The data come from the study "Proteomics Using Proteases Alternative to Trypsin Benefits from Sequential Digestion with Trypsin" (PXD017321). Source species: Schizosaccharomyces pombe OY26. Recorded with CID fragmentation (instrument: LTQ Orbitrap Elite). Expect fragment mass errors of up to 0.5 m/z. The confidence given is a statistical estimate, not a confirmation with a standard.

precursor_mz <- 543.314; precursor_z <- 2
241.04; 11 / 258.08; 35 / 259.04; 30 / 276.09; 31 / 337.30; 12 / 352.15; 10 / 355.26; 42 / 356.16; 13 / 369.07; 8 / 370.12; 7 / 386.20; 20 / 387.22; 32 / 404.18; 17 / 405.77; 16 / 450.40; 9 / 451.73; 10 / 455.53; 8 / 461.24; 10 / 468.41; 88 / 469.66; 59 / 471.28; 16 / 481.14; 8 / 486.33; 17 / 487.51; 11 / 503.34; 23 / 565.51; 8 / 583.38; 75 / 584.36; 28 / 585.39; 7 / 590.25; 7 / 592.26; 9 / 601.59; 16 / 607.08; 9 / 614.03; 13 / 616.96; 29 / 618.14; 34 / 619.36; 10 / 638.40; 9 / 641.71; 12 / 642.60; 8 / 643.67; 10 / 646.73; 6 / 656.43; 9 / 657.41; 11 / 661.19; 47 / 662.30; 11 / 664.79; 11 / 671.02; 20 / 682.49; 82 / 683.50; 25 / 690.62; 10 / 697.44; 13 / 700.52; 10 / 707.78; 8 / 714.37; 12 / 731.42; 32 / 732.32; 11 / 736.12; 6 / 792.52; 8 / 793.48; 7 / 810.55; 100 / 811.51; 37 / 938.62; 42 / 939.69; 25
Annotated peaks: [(276.09, "y2+ +QE"), (404.18, "y3+ +Q"), (503.34, "y4+ +V"), (618.14, "y5+ +D"), (731.42, "y6+ +L"), (355.26, "b3+ +KLI"), (468.41, "b4+ +L"), (583.38, "b5+ +D"), (682.49, "b6+ +V"), (810.55, "b7+ +Q"), (938.62, "b8+ +Q"), (386.20, "y3-H2O+"), (387.22, "y3-NH3+"), (714.37, "y6-NH3+"), (337.30, "b3-H2O+"), (450.40, "b4-H2O+"), (792.52, "b7-H2O+"), (356.16, "b3+ 13C"), (584.36, "b5+ 13C"), (683.50, "b6+ 13C"), (732.32, "y6+ 13C"), (811.51, "b7+ 13C"), (939.69, "b8+ 13C")]
Best hit: KLILDVQQE 99%
Mods: none
Theoretical neutral mass: 1084.6128 Da
From protein: Probable oxygen-dependent coproporphyrinogen-III oxidase (hem13, Q9UTE2)
Position in protein: 15-23
Residues the ladder does not order: K1-I3